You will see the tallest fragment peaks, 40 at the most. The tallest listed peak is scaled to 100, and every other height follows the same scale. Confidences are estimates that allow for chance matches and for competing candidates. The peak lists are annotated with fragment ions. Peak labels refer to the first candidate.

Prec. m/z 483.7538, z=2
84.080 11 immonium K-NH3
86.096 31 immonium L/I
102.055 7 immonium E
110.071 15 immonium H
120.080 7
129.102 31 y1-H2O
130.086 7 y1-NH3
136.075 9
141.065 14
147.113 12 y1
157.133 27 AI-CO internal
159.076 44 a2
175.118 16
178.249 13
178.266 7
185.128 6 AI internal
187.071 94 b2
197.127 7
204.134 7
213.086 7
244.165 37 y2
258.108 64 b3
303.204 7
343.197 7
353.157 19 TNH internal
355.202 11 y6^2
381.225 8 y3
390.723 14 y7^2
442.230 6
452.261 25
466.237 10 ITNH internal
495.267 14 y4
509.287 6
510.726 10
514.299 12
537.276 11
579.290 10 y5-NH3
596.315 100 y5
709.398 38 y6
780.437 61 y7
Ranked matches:
#1 GEAITNHPK: 0.99
Chemical formula: C41H67N13O14
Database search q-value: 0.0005
Precursor neutral mass: 965.493 Da
Stretches of unproven order: G1-E2

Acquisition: The sample: organism: Saccharomyces cerevisiae. Digestion enzyme: trypsin. The peptide ions were fragmented by HCD.